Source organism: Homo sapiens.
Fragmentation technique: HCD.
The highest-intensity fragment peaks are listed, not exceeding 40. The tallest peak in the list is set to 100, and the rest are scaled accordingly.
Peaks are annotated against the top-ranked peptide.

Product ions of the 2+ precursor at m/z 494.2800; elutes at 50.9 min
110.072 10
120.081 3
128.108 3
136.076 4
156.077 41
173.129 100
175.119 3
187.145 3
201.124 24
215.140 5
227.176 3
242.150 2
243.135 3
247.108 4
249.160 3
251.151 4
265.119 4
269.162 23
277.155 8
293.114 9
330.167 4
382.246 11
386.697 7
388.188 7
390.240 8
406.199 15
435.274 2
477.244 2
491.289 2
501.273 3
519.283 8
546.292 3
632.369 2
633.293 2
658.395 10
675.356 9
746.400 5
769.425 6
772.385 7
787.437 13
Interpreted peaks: y1 +H (156.077) | y2 +L (269.162) | y3 +L (382.246) | y5 +YL (658.395) | y6 +E (787.437) | b2 +SL (201.124) | b3 +E (330.167) | y2-H2O (251.151) | y6-H2O (769.425) | a2 (173.129) | internal LE-CO (215.140) | internal LL (227.176) | internal LE (243.135) | internal YL-CO (249.160) | internal EY-CO (265.119) | internal YL (277.155) | internal EY (293.114) | internal LEY-H2O (388.188) | internal YLL (390.240) | internal LEY (406.199) | internal LEYL (519.283) | Imm-H (110.072) | Imm-Y (136.076)
Top hit: SLEYLLLH (0.99)
Precursor error: +1.8 ppm; Bonds covered: 5 of 7